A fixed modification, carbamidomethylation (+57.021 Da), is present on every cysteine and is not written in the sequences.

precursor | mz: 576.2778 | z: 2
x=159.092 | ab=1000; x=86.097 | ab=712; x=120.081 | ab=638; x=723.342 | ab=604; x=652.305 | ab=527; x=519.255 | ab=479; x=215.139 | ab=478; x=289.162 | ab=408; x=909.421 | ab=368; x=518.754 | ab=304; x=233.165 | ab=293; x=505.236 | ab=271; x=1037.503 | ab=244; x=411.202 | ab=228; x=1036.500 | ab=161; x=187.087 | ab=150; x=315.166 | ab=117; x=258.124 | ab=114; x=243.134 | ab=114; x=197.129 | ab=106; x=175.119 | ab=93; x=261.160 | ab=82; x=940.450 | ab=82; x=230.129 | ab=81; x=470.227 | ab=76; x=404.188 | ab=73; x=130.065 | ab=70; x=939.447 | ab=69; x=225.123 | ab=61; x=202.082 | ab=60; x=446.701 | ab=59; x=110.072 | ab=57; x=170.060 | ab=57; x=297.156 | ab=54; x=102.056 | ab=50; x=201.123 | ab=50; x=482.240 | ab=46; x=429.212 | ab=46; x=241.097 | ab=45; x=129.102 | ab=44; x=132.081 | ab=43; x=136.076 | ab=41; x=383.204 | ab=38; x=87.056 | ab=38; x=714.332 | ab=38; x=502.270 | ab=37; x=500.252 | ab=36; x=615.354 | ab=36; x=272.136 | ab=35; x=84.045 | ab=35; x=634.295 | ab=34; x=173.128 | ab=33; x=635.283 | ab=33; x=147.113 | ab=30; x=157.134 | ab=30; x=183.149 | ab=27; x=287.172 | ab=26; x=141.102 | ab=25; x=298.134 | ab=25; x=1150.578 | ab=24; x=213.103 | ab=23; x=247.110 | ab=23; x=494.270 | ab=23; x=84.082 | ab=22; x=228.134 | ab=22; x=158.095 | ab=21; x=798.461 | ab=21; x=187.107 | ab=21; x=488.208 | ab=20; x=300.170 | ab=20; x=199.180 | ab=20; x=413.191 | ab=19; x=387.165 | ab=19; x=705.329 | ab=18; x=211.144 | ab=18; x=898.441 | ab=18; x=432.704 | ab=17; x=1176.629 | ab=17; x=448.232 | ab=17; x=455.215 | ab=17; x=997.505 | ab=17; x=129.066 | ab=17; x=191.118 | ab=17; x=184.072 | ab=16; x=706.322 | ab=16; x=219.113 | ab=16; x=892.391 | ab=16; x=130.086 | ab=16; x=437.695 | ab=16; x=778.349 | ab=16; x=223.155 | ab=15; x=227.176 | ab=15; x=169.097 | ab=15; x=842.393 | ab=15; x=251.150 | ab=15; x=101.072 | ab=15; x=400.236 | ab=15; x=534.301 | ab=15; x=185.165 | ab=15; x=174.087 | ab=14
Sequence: ELWAFTDNR - near certain, 99%
Modifications: none
Theoretical neutral mass: 1150.5407 Da
Source protein: DUF1348 family protein (GPY51_18800, A0A6L9JN75)
Location: 80-88
Measured neutral mass: 1150.541 Da
Order taken from the database: E1-L2
Identified fragments:
E-H2O immonium	84.045
L/I immonium	86.097
N immonium	87.056
a1	102.056
F immonium	120.081
y1-NH3	158.095
W immonium	159.092
y1	175.119
internal AF-CO	191.118
a2	215.139
internal AF	219.113
b2-H2O	225.123
internal WA-CO	230.129
b2	243.134
internal WA	258.124
y2-NH3	272.136
y2	289.162
internal LW	300.170
y3-NH3	387.165
y3	404.188
b3-H2O	411.202
b3	429.212
y7-NH3++	446.701
y7++	455.215
b4-H2O	482.240
y4-NH3	488.208
b4	500.252
y4	505.236
y5-H2O	634.295
y5-NH3	635.283
y5	652.305
y6-H2O	705.329
y6-NH3	706.322
y6	723.342
y7-NH3	892.391
y7	909.421
Looks chimeric with: FLNSLLPPQHECLR [z=3] - b2 261.160, y3 448.232, y5 714.332, y6 842.393, y7 939.447, y8 1036.500

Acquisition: The sample originates from Photorhabdus laumondii. The digest was prepared with trypsin. The spectra were recorded on Q Exactive.